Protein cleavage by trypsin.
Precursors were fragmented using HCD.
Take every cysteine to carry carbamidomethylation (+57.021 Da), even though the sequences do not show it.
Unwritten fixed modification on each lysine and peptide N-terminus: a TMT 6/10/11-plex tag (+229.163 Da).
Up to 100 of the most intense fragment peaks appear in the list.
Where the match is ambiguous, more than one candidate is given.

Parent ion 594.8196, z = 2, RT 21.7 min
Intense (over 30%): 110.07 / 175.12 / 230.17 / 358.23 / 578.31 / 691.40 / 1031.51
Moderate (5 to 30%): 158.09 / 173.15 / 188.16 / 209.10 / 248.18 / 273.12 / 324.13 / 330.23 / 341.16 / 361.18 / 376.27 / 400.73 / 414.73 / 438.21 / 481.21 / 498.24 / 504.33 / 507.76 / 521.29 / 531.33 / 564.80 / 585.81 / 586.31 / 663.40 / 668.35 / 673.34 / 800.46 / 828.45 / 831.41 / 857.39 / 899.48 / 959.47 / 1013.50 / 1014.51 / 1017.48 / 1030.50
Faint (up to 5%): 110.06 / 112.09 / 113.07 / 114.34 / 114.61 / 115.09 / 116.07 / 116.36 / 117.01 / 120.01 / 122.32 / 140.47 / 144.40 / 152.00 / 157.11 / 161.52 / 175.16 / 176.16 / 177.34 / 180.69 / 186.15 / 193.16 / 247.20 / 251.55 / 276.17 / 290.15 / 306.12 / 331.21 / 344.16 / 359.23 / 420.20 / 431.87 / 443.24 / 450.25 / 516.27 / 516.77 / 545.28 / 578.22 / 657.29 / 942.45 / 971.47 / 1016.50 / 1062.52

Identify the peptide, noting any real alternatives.
QYGIHADR [0.99]

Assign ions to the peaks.
* 110.07 = imm(H)
* 112.09 = imm(R-NH3)
* 157.11 = y(1)-H2O
* 158.09 = y(1)-NH3
* 175.12 = y(1)
* 209.10 = internal HA
* 230.17 = whole tag
* 273.12 = y(2)-NH3
* 290.15 = y(2)
* 324.13 = internal HAD
* 330.23 = a(1)
* 344.16 = y(3)-NH3
* 358.23 = b(1)
* 361.18 = y(3)
* 414.73 = b(5)++
* 450.25 = b(6)++
* 481.21 = y(4)-NH3
* 498.24 = y(4)
* 507.76 = b(7)++
* 521.29 = b(2)
* 578.31 = b(3)
* 585.81 = prec-H2O++
* 586.31 = prec-NH3++
* 663.40 = a(4)
* 668.35 = y(6)
* 691.40 = b(4)
* 800.46 = a(5)
* 828.45 = b(5)
* 831.41 = y(7)
* 899.48 = b(6)

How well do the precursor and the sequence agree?
m/z calculated: 594.8198. Resulting error: -0.3 ppm.

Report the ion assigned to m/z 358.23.
Peak at m/z 358.23, assigned b(1): the first residue (Q), charge 1+.

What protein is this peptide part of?
E3 SUMO-protein ligase NSE2 (Nsmce2, Q91VT1, Mus musculus), residues 139 to 146.